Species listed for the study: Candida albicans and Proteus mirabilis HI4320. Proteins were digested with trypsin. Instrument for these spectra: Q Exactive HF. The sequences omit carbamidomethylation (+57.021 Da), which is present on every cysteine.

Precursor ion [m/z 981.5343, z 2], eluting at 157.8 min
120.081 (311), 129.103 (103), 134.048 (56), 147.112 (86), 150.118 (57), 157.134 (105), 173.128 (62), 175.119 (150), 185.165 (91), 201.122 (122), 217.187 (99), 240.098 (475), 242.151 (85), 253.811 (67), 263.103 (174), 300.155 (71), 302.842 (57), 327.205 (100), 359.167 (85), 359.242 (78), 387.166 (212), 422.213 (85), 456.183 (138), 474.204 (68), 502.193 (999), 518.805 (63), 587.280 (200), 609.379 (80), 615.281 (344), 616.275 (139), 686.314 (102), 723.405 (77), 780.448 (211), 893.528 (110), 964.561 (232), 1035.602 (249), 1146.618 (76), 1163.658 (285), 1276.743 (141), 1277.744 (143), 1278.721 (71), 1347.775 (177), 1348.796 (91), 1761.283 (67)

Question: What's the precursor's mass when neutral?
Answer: By the relation M = (m/z − 1.00728) × 2, M is 1961.054 Da.

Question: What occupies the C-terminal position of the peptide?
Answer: R, arginine.

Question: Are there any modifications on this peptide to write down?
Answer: Reportable modification: yes; cyclisation to pyroglutamate on the N-terminus.

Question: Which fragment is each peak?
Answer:
175.119: y1+ +R
359.242: y3+ +IA
609.379: y5+ +HI
780.448: y7+ +GN
893.528: y8+ +I
964.561: y9+ +A
1035.602: y10+ +A
1163.658: y11+ +Q
1276.743: y12+ +I
1347.775: y13+ +A
240.098: b2+ +[-17.0265]-QQ
387.166: b3+ +F
502.193: b4+ +D
615.281: b5+ +I
686.314: b6+ +A
1146.618: y11-NH3+
359.167: a3+
587.280: a5+
242.151: internal IQ
263.103: internal FD
300.155: internal DIA
422.213: internal IGNH
120.081: imm. F
1277.744: y12+ 13C

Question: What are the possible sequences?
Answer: [-17.0265]-QQFDIAIQAAIGNHIIAR [0.99]

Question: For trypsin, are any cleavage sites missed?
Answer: No missed sites.